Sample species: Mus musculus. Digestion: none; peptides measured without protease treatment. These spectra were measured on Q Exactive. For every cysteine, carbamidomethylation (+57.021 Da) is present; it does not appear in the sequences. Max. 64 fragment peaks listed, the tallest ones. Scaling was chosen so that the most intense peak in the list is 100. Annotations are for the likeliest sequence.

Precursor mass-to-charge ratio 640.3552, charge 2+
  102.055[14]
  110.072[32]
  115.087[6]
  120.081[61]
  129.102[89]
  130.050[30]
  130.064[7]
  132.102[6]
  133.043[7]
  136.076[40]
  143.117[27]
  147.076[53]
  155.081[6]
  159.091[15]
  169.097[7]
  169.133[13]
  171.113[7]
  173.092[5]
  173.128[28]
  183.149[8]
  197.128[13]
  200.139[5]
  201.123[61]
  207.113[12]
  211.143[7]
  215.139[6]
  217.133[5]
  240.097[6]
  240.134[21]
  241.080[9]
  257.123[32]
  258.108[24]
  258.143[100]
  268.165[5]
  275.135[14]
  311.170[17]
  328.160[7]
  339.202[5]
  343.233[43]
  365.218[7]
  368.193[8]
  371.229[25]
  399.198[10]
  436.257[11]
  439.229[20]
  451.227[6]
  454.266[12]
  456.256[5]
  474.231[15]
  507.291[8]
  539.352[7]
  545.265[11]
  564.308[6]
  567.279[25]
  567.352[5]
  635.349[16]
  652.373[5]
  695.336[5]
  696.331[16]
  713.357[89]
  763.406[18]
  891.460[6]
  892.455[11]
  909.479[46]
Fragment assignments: 147.076: y1; 275.135: y2; 474.231: y5; 545.265: y6; 713.357: y8; 909.479: y10; 201.123: b2; 258.143: b3; 371.229: b4; 567.352: b6; 130.050: y1-NH3; 257.123: y2-H2O; 258.108: y2-NH3; 328.160: y3-H2O; 696.331: y8-NH3; 892.455: y10-NH3; 240.134: b3-H2O; 173.128: a2; 343.233: a4; 539.352: a6; 143.117: int(LG-CO); 169.097: int(PA); 169.133: int(PV-CO); 171.113: int(LG); 183.149: int(IP-CO); 197.128: int(PV); 211.143: int(IP); 268.165: int(GIP); 311.170: int(PAAA); 339.202: int(VPAA); 365.218: int(PVPA); 368.193: int(PAAAG); 436.257: int(PVPAA); 439.229: int(PAAAGA); 507.291: int(PVPAAA)
Putative peptide: SLGIPVPAAAGAQQ (0.99)
Formula: C56H94N16O18
Calculated monoisotopic mass: 1278.6932 Da
Mass error: +2.1 ppm
Matched intensity: 64%
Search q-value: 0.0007
Protein: Casein kinase II subunit alpha (Csnk2a1, Q60737)
Position in protein: 378-391
Observed mass: 1278.696 Da
Order not shown by the fragments: S1-L2, P5-V6, P7-A8, A10-A12